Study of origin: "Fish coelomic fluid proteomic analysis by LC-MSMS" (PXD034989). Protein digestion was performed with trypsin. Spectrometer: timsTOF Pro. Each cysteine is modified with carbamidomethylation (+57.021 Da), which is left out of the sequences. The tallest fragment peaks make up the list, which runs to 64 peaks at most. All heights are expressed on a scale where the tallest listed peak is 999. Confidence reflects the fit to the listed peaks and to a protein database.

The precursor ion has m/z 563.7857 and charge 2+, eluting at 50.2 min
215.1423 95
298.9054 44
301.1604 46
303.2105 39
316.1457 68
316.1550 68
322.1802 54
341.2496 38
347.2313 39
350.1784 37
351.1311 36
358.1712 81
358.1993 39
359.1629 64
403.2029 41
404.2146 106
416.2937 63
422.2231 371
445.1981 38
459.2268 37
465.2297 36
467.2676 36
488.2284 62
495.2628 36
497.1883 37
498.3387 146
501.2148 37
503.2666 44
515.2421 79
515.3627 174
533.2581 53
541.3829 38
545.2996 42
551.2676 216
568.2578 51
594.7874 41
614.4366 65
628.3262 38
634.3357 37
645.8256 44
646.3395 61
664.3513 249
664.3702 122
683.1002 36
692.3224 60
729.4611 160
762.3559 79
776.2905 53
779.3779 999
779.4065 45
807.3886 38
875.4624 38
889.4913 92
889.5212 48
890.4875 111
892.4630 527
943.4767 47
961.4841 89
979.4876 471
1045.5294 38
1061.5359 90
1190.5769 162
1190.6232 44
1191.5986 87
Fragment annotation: y4 (422.22), y5 (551.27), y6 (664.35), y7 (779.38), y8 (892.46), y9 (979.49), y4-H2O (404.21), y5-H2O (533.26), y6-H2O (646.34), y7-NH3 (762.36), y9-H2O (961.48)
Interpretation: FSIDLETSSK
Est. probability: 99%
Runners-up: nothing close
Modified residues: none
Calculated mass: 1125.5554 Da
Mass error: +1.3 ppm
Bonds covered: 6 of 9
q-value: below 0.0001
From protein: Ig-like domain-containing protein (A0A8C9Z392)
Position in protein: 64-73
Precursor neutral mass: 1125.557 Da
Likely co-fragmented peptide: ILTAVEGDCDVVLKR/3 at m/z 563.30, with y4 (515.36), y5 (614.44), y6 (729.46), y7 (889.49), y9 (1061.54), y10 (1190.58)